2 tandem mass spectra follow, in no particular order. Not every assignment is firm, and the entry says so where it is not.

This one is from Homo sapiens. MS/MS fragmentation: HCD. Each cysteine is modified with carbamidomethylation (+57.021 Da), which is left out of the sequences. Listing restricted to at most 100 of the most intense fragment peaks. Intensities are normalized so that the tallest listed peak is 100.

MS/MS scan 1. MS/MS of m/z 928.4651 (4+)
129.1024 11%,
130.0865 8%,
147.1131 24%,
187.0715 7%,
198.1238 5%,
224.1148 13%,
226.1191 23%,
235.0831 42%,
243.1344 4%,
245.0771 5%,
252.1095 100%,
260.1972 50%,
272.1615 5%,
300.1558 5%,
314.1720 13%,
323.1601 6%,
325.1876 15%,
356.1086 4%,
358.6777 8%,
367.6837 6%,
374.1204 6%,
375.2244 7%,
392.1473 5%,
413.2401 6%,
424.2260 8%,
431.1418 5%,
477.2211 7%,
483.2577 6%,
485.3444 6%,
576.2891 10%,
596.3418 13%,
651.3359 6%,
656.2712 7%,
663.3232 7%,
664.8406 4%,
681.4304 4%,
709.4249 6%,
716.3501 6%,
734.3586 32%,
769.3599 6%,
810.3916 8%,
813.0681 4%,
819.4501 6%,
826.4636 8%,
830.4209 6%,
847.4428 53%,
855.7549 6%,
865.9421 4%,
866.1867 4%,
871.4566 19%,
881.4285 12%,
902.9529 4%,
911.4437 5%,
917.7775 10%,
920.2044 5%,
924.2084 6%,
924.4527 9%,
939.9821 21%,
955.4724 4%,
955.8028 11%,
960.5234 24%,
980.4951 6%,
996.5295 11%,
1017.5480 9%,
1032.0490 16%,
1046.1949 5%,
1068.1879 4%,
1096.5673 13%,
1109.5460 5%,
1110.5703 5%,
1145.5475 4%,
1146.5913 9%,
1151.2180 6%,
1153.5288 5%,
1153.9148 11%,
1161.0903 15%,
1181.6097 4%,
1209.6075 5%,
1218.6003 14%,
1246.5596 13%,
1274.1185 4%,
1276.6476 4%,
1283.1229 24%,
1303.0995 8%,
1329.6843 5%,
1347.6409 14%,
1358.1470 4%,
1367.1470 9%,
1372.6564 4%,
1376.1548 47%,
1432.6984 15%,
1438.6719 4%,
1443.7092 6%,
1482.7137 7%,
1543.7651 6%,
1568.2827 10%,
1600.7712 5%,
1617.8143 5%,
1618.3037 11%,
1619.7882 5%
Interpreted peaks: 147.11: y(1) +K; 260.20: y(2) +I; 375.22: y(3) +D; 651.34: y(5) +FE; 881.43: y(7) +TE; 980.50: y(8) +V; 1109.55: y(9) +E; 871.46: y(14)++; 939.98: y(15)++ +H; 996.53: y(16)++ +L; 1032.05: y(17)++ +A; 1096.57: y(18)++ +E; 1161.09: y(19)++ +E; 1218.60: y(20)++ +D; 1283.12: y(21)++ +E; 855.75: y(21)+++; 1347.64: y(22)++ +E; 1376.15: y(23)++ +G; 917.78: y(23)+++; 1432.70: y(24)++ +L; 955.47: y(24)+++; 1568.28: y(27)++ +SAL; 1617.81: y(28)++ +V; 1153.91: y(30)+++ +PQ; 252.11: b(2) +NH; 477.22: b(4) +PQ; 576.29: b(5) +V; 663.32: b(6) +S; 734.36: b(7) +A; 367.68: b(7)++; 847.44: b(8) +L; 424.23: b(8)++; 960.52: b(9) +L; 1017.55: b(10) +G; 1146.59: b(11) +E; 1151.22: b(30)+++; 129.10: y(1)-H2O; 130.09: y(1)-NH3; 1209.61: y(20)-H2O++; 1274.12: y(21)-H2O++; 1367.15: y(23)-H2O++; 235.08: b(2)-NH3; 323.16: b(6)-H2O++; 716.35: b(7)-H2O; 358.68: b(7)-H2O++; 830.42: b(8)-NH3; 1372.66: b(13)-H2O; 224.11: a(2); 819.45: a(8); 924.21: p-NH3++++; 187.07: internal-GE; 198.12: internal-PQ-CO; 226.12: internal-PQ; 245.08: internal-ED; 272.16: internal-SAL; 300.16: internal-LGE; 314.17: internal-EAL; 325.19: internal-PQV; 356.11: internal-EED-H2O; 374.12: internal-EED; 392.15: internal-FED; 413.24: internal-LLGE; 431.14: internal-GEED; 483.26: internal-PQVSA; 596.34: internal-PQVSAL; 924.45: p-NH3++++ M+1; 955.80: y(24)+++ M+1; 1618.30: y(28)++ M+1
ID: NHPQVSALLGEEDEEALHYLTRVEVTEFEDIK
Posterior probability: 0.99

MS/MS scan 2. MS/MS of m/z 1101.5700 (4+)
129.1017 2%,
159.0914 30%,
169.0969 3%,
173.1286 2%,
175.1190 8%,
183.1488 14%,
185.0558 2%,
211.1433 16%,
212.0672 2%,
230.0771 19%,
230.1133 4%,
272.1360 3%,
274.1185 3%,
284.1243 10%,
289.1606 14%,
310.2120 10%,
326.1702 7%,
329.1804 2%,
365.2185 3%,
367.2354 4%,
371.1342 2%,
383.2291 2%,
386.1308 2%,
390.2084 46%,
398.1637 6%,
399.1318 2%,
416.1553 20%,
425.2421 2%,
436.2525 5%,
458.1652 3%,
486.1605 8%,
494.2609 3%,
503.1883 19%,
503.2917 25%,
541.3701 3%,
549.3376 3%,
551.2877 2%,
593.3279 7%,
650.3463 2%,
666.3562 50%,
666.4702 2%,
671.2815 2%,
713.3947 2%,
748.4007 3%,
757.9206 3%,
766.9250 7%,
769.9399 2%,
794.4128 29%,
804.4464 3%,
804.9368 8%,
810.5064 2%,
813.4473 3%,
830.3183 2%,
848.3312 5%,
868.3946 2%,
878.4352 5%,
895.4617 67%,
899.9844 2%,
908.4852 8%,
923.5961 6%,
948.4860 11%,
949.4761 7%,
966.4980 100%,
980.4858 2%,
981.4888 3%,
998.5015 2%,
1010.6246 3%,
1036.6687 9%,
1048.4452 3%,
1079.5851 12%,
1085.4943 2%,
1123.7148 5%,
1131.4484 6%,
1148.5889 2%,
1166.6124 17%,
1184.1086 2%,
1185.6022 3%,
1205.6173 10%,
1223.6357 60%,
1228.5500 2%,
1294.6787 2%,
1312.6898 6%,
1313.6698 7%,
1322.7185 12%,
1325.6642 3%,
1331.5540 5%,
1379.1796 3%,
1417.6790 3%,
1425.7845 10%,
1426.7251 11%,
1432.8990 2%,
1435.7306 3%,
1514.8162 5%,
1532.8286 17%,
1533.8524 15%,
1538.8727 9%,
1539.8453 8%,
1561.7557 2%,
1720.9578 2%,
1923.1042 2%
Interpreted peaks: 175.12: y(1) +R; 289.16: y(2) +N; 390.21: y(3) +T; 503.29: y(4) +L; 666.36: y(5) +Y; 794.41: y(6) +Q; 895.46: y(7) +T; 966.50: y(8) +A; 1079.59: y(9) +I; 1166.61: y(10) +S; 1223.64: y(11) +G; 1322.72: y(12) +V; 1532.83: y(14) +PL; 766.93: y(14)++; 908.49: y(17)++ +PAD; 272.14: y(2)-NH3; 878.44: y(7)-NH3; 948.49: y(8)-H2O; 949.48: y(8)-NH3; 1205.62: y(11)-H2O; 1514.82: y(14)-H2O; 757.92: y(14)-H2O++; 371.13: b(3)-NH3; 169.10: internal-PA; 183.15: internal-PL-CO; 211.14: internal-PL; 230.11: internal-TQ; 274.12: internal-WS; 284.12: internal-N[+0.9840]PA; 310.21: internal-PLV; 326.17: internal-DPL; 329.18: internal-LTN; 367.24: internal-PLVG; 383.23: internal-PALT; 425.24: internal-DPLV; 494.26: internal-PADPL; 593.33: internal-PADPLV; 159.09: imm W
ID: NWSPALTISKVLLSICSLLTDCN[+0.9840]PADPLVGSIATQYLTNR
Posterior probability: 0.40
Next best: N[+0.9840]WSPALTISKVLLSICSLLTDCNPADPLVGSIATQYLTNR (0.35); NWSPALTISKVLLSICSLLTDCNPADPLVGSIATQYLTNR at M+1 (0.15)